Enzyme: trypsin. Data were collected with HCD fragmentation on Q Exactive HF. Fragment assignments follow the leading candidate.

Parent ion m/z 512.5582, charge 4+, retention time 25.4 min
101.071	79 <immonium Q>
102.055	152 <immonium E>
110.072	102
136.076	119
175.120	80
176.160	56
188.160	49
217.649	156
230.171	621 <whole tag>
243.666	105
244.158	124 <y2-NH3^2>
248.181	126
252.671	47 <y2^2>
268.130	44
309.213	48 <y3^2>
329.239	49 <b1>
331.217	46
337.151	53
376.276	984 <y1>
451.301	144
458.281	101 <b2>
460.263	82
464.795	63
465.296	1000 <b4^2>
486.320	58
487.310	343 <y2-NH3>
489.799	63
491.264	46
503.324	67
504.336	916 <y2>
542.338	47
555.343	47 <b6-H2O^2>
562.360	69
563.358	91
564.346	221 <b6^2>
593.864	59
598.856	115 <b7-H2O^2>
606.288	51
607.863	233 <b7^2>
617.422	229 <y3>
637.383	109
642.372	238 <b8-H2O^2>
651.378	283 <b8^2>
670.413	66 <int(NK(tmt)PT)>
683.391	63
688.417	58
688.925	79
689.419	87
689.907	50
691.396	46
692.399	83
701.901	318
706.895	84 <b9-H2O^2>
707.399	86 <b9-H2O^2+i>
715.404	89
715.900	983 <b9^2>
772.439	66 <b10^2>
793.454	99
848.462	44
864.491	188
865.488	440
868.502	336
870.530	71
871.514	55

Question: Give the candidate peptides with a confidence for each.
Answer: (tmt)-VENK(tmt)PTSSELQK(tmt) (confident, 99%)

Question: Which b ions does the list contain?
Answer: b1, b2, b4, b6, b7, b8, b9 and b10.

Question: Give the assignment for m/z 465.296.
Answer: The ion b4^2 gives the peak at m/z 465.296; it corresponds to the first 4 residues (VENK), charge 2+.

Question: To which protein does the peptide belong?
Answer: Peptidylglycine alpha-amidating monooxygenase (Pam, P14925), residues 841 to 852.